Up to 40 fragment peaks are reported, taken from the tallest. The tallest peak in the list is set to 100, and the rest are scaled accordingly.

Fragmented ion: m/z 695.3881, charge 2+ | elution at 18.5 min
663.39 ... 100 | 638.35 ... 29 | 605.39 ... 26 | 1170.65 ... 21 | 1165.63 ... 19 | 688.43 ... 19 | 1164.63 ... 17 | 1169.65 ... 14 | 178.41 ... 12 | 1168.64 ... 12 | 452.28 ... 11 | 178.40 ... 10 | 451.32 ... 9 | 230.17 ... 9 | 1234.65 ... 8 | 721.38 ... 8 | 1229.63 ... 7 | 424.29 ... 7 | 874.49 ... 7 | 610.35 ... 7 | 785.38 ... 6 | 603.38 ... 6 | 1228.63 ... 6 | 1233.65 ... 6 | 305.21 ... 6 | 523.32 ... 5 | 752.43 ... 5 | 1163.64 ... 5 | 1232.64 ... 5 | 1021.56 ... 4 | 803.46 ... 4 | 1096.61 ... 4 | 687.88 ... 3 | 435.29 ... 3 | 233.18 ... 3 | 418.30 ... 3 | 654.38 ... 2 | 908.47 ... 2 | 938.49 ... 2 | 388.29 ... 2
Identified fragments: 451.32 -> y1 | 605.39 -> y3 | 752.43 -> y4 | 938.49 -> y6 | 452.28 -> b1 | 523.32 -> b2 | 638.35 -> b3 | 785.38 -> b4 | 688.43 -> y4-CH4SO | 803.46 -> y5-CH4SO | 874.49 -> y6-CH4SO | 721.38 -> b4-CH4SO | 424.29 -> a1 | 610.35 -> a3 | 663.39 -> parent-CH4SO++ | 305.21 -> whole tag
Best match: [+304.2071]-FADM[+15.9949]PGK[+304.2071] [secure]
Mods: a TMTpro tag on the N-terminus, oxidation on M4 and a TMTpro tag on K7; Matched intensity: 58%; Observed mass: 1388.762 Da

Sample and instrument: The sample was taken from Homo sapiens. Conditions of this sample: strain: HCT116; material: cell lysate; extract: soluble fraction after 48-58 °C heat gradient; multiplexed treatments: water control, O-acetyl-ADP-ribose, ADP-ribose, nicotinamide, NAD, AMP (1 mM each). For digestion, trypsin was used. How were the spectra acquired? On Orbitrap Fusion Lumos, using HCD.